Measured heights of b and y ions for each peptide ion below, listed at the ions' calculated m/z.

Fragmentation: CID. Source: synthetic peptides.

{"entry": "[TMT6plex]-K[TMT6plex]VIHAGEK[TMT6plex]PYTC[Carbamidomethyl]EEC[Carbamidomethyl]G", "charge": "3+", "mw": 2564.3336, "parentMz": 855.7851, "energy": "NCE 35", "mz": [294.218,343.752,365.113,400.294,468.823,494.155,504.342,532.853,587.428,597.374,654.186,686.497,751.329,755.233,776.003,779.839,799.581,815.358,824.529,883.887,906.061,936.639,940.429,956.585,989.964,1007.677,1015.350,1036.600,1064.698,1101.121,1165.643,1193.741,1372.607,1550.999,1558.672,1629.709,1766.768], "intensity": [303,1313,303,2423,2929,101,1918,1111,1010,2221,101,1111,303,606,9999,5251,2423,1515,4038,707,2322,1212,606,707,202,404,3937,404,202,2524,3636,707,808,101,808,707,303], "label": ["b1^2","b2^2","y3","b3^2","b4^2","y4","b5^2","b6^2","b1","b7^2","y5","b2","y10^2","y6","b8^2","y11^2","b3","y12^2","b9^2","y13^2","b10^2","b4","y14^2","b11^2","y15^2","b5","y8","b12^2","b6","b13^2","b14^2","b7","y9","b8","y11","y12","y13"]}

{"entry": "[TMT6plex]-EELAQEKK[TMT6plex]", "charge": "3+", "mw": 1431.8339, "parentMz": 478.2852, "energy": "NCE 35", "mz": [252.689,317.210,359.213,376.276,381.240,416.758,488.255,504.371,529.290,537.821,601.339,633.413,672.377,761.472,800.435,929.478], "intensity": [2106,526,1053,9999,1053,1578,3684,6840,526,2106,6840,4736,7367,526,3156,2632], "label": ["y2^2","y3^2","b1","y1","y4^2","y5^2","b2","y2","b7^2","y7^2","b3","y3","b4","y4","b5","b6"]}

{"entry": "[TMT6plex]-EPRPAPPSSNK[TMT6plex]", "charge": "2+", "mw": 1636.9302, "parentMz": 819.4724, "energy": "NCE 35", "mz": [359.213,376.276,429.748,490.319,577.351,591.843,612.367,631.838,640.370,664.383,761.435,780.457,858.488,1026.578,1262.669,1279.732], "intensity": [600,300,200,100,200,100,500,500,9999,100,200,500,1300,1300,400,800], "label": ["b1","y1","y6^2","y2","y3","y9^2","b3","b10^2","y10^2","y4","y5","b5","y6","y8","b10","y10"]}